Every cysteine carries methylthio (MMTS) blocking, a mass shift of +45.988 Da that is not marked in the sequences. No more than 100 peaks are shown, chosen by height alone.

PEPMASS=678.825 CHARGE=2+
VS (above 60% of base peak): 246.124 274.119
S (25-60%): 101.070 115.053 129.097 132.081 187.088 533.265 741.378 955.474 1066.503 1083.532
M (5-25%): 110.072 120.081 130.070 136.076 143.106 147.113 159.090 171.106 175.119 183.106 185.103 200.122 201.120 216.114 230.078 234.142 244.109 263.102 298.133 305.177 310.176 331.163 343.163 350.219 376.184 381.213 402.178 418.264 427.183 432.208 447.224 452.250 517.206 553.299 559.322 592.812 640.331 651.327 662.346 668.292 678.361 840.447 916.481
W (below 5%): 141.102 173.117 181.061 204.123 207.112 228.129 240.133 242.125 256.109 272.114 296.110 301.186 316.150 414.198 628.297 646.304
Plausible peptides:
1. SWQDVTSTAAYK, almost certain, 99%
Modifications: none | Formula: C60H89N15O21 | Calculated monoisotopic mass: 1355.6357 Da | Explained intensity: 55% | Cleavages seen: 10 of 11 | Source protein: Tumor protein D52 (TPD52, A0A8V0XME1) | Taxon: Gallus gallus | Measured neutral mass: 1355.635 Da
Ion assignments: Q immonium (101.070), Y immonium (136.076), y1+ (147.113), W immonium (159.090), a2+ (246.124), b2-H2O+ (256.109), b2+ (274.119), y2+ (310.176), internal DVT (316.150), internal STAA (331.163), internal QDV (343.163), y3+ (381.213), b3+ (402.178), y4+ (452.250), b4+ (517.206), y10-H2O++ (533.265), y5+ (553.299), y6+ (640.331), y7+ (741.378), y8+ (840.447), y9+ (955.474), y10-NH3+ (1066.503), y10+ (1083.532)

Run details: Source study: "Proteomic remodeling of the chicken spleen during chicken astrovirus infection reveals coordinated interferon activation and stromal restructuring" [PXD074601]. Organism(s): Gallus gallus. The sample: strain: specific-pathogen-free White Leghorn; material: spleen; time: 4 days post-infection. Cleavage enzyme: trypsin. Measured on Q Exactive.